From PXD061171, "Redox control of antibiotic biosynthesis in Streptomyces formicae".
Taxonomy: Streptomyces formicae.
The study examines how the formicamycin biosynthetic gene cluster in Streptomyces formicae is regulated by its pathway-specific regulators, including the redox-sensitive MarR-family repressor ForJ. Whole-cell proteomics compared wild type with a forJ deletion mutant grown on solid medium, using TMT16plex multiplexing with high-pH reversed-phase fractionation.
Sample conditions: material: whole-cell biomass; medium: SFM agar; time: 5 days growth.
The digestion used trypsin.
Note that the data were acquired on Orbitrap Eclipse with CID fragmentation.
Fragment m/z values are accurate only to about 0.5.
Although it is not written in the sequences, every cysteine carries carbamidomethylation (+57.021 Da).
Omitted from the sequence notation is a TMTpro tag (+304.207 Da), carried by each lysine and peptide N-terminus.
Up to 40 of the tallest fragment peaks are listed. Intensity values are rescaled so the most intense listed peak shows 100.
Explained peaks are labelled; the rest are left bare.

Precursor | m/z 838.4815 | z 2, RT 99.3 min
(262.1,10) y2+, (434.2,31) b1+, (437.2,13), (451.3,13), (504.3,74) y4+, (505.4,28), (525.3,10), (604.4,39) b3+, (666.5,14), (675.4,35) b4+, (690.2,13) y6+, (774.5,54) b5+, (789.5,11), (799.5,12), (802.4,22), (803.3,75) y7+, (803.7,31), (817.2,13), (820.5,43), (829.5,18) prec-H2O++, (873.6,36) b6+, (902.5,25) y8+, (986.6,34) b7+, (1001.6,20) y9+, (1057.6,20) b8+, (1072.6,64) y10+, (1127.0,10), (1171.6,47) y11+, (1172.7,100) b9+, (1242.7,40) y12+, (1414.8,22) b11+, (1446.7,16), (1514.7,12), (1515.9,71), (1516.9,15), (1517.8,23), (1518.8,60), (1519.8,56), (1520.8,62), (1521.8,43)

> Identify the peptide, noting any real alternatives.
EAVAVVLADLESR
Est. probability: 99%

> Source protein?
Uncharacterized protein (KY5_1671c, A0A291Q4R8), residues 171 to 183 (not unique: other genes encoding it, 1).